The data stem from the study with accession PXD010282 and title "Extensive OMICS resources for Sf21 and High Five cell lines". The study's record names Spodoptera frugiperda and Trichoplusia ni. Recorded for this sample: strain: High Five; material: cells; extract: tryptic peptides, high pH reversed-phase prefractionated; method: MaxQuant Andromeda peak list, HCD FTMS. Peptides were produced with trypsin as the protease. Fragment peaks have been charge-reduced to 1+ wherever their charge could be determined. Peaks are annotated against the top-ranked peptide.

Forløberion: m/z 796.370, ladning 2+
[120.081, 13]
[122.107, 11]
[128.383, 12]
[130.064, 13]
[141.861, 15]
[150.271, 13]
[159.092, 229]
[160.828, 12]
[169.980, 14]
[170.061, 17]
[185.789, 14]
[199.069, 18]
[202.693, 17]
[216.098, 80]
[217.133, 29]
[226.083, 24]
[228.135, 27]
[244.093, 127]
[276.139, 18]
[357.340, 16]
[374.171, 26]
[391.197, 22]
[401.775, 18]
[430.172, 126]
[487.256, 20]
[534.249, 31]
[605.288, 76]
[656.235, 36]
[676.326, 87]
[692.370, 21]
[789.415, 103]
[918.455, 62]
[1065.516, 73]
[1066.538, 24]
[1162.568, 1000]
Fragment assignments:
m/z 534.249: y5
m/z 605.288: y6
m/z 676.326: y7
m/z 789.415: y8
m/z 918.455: y9
m/z 1065.516: y10
m/z 1162.568: y11
m/z 244.093: b2
m/z 430.172: b3
m/z 226.083: b2-H2O
m/z 216.098: a2
m/z 374.171: internal-PFE
m/z 487.256: internal-PFEL
m/z 120.081: immonium F
m/z 159.092: immonium W
Sequences that fit:
* NEWPFELAAGMNGR (prob. 99%)
PTMs: none; Calculated monoisotopic mass: 1590.7249 Da; Matched intensity: 85%; Bonds covered: 8 of 13; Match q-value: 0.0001; From protein: Exosome complex component RRP40 (LOC113501751, A0A7E5WF35); Order not fixed by the main ion series: N1-E2, G10-R14